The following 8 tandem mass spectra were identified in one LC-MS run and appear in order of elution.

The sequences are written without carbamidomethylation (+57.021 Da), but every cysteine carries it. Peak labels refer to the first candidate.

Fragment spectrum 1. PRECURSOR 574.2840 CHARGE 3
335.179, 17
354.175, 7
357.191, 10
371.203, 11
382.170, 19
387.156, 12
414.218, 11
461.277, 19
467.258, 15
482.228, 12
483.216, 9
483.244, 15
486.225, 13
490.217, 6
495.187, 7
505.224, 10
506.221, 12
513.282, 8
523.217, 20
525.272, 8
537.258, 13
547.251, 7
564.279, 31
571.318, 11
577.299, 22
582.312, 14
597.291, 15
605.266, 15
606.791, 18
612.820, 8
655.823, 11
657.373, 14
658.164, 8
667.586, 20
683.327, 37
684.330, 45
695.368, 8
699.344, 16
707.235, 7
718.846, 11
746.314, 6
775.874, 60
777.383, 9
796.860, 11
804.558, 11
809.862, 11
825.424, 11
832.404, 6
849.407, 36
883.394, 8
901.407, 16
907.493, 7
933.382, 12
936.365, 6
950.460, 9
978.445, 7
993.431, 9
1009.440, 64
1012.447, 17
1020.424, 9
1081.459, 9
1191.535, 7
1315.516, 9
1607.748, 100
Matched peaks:
849.407	y7
1009.440	y8
505.224	y8²⁺
683.327	y12²⁺
718.846	y13²⁺
775.874	y14²⁺
1607.748	y15
695.368	b8-NH3
Leading candidate: IGNAGVSICCLDDAKK (90%)
Molecular formula: C70H121N21O25S2 | Explained intensity: 32% | Backbone bonds with an ion: 6 of 15 | Species: Flavobacterium johnsoniae

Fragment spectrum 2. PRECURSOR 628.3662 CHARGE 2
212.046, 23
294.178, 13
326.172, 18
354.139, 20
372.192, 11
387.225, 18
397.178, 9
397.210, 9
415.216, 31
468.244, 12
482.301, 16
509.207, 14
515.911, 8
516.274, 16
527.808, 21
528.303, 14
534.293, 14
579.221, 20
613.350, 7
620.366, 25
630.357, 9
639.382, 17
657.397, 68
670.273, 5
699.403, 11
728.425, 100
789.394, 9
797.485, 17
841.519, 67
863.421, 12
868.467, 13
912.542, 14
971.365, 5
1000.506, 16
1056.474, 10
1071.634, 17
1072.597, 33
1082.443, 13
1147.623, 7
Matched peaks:
657.397	y6
728.425	y7
841.519	y8
415.216	b4
528.303	b5
639.382	y6-H2O
397.210	b4-H2O
387.225	a4
Leading candidate: AITEIAPTIAQK (90%)
Molecular formula: C56H98N14O18 | Explained intensity: 42% | Backbone bonds with an ion: 3 of 11

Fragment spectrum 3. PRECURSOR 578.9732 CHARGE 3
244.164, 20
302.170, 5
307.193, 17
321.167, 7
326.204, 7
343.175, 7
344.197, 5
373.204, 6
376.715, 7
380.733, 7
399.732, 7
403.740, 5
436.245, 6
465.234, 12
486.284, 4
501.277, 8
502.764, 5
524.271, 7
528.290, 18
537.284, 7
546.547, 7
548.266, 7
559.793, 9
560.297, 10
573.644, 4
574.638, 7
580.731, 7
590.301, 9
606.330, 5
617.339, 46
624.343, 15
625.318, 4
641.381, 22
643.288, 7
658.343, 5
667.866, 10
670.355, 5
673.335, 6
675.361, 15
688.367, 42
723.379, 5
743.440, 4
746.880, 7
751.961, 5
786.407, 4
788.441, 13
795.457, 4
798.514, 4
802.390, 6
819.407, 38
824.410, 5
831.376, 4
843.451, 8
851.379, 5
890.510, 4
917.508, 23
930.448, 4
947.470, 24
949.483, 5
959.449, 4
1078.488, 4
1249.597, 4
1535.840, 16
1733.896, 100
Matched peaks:
244.164	y2
373.204	y3
486.284	y4
617.339	y5
688.367	y6
819.407	y7
947.470	y8
528.290	b4
641.381	b5
788.441	b6
524.271	b8²⁺
559.793	b9²⁺
1249.597	b10
625.318	b10²⁺
670.355	y6-H2O
802.390	y7-NH3
930.448	y8-NH3
465.234	y8-H2O²⁺
624.343	b5-NH3
673.335	b11-NH3²⁺
560.297	b9²⁺ isotope
Leading candidate: KRNEIFQMAMLEPK (99%)
Molecular formula: C76H127N21O21S2 | Explained intensity: 45% | Backbone bonds with an ion: 9 of 13

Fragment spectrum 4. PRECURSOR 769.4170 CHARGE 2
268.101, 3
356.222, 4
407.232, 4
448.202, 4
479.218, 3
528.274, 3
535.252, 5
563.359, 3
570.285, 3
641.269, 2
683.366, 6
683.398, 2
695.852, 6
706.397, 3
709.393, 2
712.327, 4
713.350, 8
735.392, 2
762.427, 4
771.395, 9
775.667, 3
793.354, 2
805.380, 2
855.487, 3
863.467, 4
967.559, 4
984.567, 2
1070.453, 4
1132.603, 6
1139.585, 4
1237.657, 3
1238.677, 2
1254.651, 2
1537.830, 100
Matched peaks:
407.232	y3
570.285	y4
683.366	y5
1139.585	y9
709.393	b6-NH3
1537.830	p
Leading candidate: ERLDLVELYPYK (90%)
Molecular formula: C72H112N16O21 | Explained intensity: 55% | Backbone bonds with an ion: 4 of 11 | Species: Flavobacterium johnsoniae

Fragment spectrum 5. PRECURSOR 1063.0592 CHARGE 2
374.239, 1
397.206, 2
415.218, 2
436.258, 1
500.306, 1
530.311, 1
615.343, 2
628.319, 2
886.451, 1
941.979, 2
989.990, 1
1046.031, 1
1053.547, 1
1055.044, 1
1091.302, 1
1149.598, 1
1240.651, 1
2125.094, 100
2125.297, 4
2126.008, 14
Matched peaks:
374.239	y4
941.979	y18²⁺
415.218	b4
615.343	b6
886.451	b9
989.990	b19²⁺
397.206	b4-H2O
2125.094	p
Leading candidate: ELTALSVGDYVTHIDHGIGK (90%)
Molecular formula: C94H149N25O31 | Explained intensity: 78% | Backbone bonds with an ion: 6 of 19 | Species: Flavobacterium johnsoniae

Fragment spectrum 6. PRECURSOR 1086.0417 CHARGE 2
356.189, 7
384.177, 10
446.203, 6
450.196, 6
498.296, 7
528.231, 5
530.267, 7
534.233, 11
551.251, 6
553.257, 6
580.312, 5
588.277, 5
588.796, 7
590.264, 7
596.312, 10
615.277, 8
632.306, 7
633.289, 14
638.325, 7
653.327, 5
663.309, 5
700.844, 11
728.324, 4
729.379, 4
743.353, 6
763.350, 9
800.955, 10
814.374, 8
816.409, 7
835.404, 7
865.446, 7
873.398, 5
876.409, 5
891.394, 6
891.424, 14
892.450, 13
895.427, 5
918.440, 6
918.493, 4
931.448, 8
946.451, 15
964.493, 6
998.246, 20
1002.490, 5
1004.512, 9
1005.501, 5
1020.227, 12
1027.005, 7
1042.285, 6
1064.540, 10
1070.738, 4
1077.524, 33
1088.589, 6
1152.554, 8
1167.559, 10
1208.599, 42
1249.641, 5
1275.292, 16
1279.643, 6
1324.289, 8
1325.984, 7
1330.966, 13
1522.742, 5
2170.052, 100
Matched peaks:
763.350	y7
891.424	y8
1004.512	y9
1208.599	y11
1279.643	y12
450.196	b4
551.251	b5
892.450	b8
1167.559	b11
530.267	y5-NH3
873.398	y8-H2O
534.233	b5-NH3
632.306	b6-H2O
633.289	b6-NH3
946.451	b9-NH3
1002.490	b10-H2O
1077.524	p-NH3²⁺
Leading candidate: SFNTTVELAGFLQTDASNQK (90%)
Molecular formula: C94H147N25O34 | Explained intensity: 33% | Backbone bonds with an ion: 7 of 19 | Species: Flavobacterium johnsoniae

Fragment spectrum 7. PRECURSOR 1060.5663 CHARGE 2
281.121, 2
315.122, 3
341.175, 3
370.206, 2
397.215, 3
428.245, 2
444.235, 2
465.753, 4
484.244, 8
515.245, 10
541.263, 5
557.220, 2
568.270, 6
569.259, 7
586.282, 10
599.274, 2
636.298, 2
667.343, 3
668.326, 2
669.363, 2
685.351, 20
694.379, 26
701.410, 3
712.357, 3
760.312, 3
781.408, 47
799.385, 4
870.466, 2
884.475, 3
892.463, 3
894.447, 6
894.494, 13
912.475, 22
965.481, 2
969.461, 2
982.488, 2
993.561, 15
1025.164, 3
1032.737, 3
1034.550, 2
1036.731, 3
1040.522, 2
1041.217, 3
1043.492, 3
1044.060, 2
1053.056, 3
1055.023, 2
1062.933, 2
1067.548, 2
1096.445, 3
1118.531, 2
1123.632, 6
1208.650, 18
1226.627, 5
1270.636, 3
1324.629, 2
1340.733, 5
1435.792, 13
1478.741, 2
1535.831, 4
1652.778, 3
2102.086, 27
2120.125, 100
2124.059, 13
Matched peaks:
397.215	y3
484.244	y4
694.379	y6
781.408	y7
894.494	y8
993.561	y9
1208.650	y11
1435.792	y13
515.245	b5
586.282	b6
685.351	b7
799.385	b8
912.475	b9
1226.627	b12
568.270	b6-H2O
569.259	b6-NH3
667.343	b7-H2O
668.326	b7-NH3
982.488	b10-NH3
2120.125	p
370.206	AQAV internal
Leading candidate: SLDAQAVNLSQVISPLSYSK (99%)
Molecular formula: C93H154N24O32 | Explained intensity: 68% | Backbone bonds with an ion: 11 of 19 | Species: Flavobacterium johnsoniae

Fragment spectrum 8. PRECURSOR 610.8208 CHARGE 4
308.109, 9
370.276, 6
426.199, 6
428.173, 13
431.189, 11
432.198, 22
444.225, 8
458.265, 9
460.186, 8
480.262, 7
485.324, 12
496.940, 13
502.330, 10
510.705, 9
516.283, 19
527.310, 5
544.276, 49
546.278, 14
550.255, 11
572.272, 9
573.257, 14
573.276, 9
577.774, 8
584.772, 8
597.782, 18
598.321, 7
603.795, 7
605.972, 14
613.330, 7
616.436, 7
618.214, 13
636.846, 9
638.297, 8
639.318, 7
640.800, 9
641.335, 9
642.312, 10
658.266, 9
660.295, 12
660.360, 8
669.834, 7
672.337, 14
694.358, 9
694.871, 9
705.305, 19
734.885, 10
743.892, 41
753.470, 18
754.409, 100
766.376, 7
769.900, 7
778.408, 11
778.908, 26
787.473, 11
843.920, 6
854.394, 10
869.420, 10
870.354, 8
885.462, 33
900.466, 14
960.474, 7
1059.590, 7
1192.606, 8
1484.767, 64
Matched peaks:
502.330	y4
1059.590	y8
636.846	y10²⁺
694.358	y11²⁺
1484.767	y12
778.408	y13²⁺
843.920	y14²⁺
900.466	y15²⁺
544.276	b5
641.335	b6
754.409	b7
885.462	b8
769.900	y13-NH3²⁺
516.283	a5
613.330	a6
426.199	PDNV internal
431.189	PEGF internal
Leading candidate: LPEGFPLMAPDNVFCHLNLKK (90%)
Molecular formula: C112H174N28O29S2 | Explained intensity: 42% | Backbone bonds with an ion: 9 of 20 | Species: Flavobacterium johnsoniae

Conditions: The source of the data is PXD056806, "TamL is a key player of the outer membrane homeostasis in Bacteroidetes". The material is from Flavobacterium johnsoniae. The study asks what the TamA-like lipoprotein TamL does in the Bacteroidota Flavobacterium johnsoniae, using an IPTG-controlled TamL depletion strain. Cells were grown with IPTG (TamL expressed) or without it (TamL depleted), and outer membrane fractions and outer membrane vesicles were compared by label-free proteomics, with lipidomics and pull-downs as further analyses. Experimental condition: medium: CYE medium. For digestion, trypsin was used. The experiment used timsTOF Pro as its mass spectrometer.